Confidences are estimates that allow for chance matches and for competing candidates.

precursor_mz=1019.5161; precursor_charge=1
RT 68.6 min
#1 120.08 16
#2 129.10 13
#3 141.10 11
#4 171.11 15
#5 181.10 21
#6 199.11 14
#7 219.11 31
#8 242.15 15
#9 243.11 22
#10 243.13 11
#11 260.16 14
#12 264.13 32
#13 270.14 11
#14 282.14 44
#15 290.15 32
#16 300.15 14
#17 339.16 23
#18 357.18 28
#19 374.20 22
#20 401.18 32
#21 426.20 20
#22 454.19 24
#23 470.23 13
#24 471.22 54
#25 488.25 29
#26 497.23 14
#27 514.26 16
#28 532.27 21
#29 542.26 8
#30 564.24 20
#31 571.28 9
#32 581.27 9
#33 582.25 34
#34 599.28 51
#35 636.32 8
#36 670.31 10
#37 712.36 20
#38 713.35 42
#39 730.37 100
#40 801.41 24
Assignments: 120.08 is immonium F, 219.11 is b2, 242.15 is y2-H2O, 260.16 is y2, 270.14 is int. APT, 282.14 is int. PTT-H2O, 290.15 is b3, 300.15 is int. PTT, 357.18 is int. PTTG, 374.20 is y3, 401.18 is int. TGNQ, 471.22 is int. PTTGN, 488.25 is b5, 514.26 is y5-H2O, 532.27 is y5, 571.28 is b6-H2O, 599.28 is int. PTTGNQ, 712.36 is y7-H2O, 713.35 is y7-NH3, 730.37 is y7, 801.41 is y8
Rank 1: FAAPTTGNQL (0.99)
Modified residues: none
Chemical formula: C45H70N12O15
Mass error: +0.5 ppm
Backbone bonds with an ion: 5 of 9
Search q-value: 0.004
Protein match: Muscleblind-like protein 3 (MBNL3, Q9NUK0)
Protein's organism: Homo sapiens
Order not shown by the fragments: F1-A2, P4-T5, T6-G7, Q9-L10

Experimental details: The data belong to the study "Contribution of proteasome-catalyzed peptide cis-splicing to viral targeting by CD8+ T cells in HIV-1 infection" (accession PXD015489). The sample was obtained from Homo sapiens. The study asks whether proteasome-catalyzed peptide cis-splicing generates HLA class I-bound HIV-1 epitopes on infected cells. HLA-I peptides were immunoprecipitated from HIV-1-infected and uninfected human cell lines (C8166 T cells and CD4.221 single HLA allele transfectants) and sequenced de novo by LC-MS/MS to find spliced viral peptides. Experimental condition: strain: CD4.221 HLA-C*03:03 transfectant; material: B cell line cells; treatment: HIV-1 NL4-3 infection; extract: HLA class I-bound peptides (W6/32 immunoprecipitation). There was no protease digestion in this experiment. Instrument | Orbitrap Fusion Lumos.